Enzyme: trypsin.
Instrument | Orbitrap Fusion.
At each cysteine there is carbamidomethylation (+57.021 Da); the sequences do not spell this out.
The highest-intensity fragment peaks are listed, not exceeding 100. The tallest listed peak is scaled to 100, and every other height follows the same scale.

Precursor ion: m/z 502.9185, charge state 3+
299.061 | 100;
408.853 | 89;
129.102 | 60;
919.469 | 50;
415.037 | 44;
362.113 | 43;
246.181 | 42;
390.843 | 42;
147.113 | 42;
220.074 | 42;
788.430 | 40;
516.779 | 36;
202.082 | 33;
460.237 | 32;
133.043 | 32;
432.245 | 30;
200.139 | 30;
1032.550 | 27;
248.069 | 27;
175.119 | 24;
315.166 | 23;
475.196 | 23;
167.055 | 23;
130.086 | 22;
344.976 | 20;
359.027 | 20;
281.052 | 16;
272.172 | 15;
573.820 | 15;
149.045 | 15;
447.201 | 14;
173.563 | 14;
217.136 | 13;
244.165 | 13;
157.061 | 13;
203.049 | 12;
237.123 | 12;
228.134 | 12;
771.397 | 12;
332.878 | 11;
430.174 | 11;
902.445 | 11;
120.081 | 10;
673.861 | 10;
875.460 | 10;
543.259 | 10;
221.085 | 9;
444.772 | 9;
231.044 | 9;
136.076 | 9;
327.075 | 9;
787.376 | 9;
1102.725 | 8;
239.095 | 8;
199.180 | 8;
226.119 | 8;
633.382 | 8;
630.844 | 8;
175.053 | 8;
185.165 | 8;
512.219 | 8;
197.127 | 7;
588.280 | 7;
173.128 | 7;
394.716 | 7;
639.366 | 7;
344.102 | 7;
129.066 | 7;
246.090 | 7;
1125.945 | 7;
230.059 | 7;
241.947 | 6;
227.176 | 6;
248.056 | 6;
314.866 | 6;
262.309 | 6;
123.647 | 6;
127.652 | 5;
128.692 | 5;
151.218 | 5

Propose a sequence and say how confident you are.
CSNILMNNKGEVK
Probability correct: 0.99

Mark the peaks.
y1-H2O at 129.102; y1-NH3 at 130.086; a1 at 133.043; y1 at 147.113; a2 at 220.074; b2-H2O at 230.059; y2 at 246.181; b2 at 248.069; int(SNI) at 315.166; b3-H2O at 344.102; b3 at 362.113; y7++ at 394.716; y4 at 432.245; a4 at 447.201; y8++ at 460.237; b4 at 475.196; y9++ at 516.779; b5 at 588.280; y12++ at 673.861; y7-NH3 at 771.397; y7 at 788.430; y8-NH3 at 902.445; y8 at 919.469; y9 at 1032.550

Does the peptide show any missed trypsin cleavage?
1, on the C-terminal side of K9.